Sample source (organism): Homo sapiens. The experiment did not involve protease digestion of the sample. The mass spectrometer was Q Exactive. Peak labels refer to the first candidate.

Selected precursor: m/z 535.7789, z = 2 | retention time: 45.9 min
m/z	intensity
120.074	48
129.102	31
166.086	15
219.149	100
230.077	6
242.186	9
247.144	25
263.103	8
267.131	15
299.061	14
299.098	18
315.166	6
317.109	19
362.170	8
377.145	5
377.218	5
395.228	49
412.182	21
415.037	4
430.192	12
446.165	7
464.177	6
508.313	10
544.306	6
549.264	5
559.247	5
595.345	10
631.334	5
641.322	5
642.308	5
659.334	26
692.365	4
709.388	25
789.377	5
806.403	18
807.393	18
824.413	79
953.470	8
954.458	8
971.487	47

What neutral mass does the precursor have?
1069.543 Da, which is the difference m/z − 1.00728 multiplied by 2.

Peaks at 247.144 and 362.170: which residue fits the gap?
With a residue mass of 115.027, aspartate (D) matches the gap of 115.026.

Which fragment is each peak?
219.15 (a(2)), 824.41 (y(7)), 395.23 (y(3)), 971.49 (y(8)), 247.14 (b(2)), 709.39 (y(6)), 317.11 (int. DNS), 807.39 (y(7)-NH3), 806.40 (y(7)-H2O), 299.10 (int. DNS-H2O), 267.13 (y(2)), 166.09 (y(1)), 430.19 (int. DNSI), 508.31 (y(4)), 595.35 (y(5)), 242.19 (int. IK), 263.10 (int. FD), 953.47 (y(8)-H2O), 362.17 (b(3)), 954.46 (y(8)-NH3), 464.18 (int. FDNS), 315.17 (int. NSI), 230.08 (int. DN), 377.22 (y(3)-H2O), 377.15 (int. FDN), 692.37 (y(6)-NH3)

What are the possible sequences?
1) VFDNSIKTF (confidence 0.99)

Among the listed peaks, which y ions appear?
y1, y2, y3, y4, y5, y6, y7 and y8.

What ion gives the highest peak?
m/z 219.149 corresponds to a(2), i.e. the first 2 residues (VF), charge 1+, minus CO.

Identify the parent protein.
Tau-tubulin kinase 2 (TTBK2, Q6IQ55), residues 279 to 287.

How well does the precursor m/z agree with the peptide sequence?
Error -1.1 ppm vs. calculated m/z 535.7795.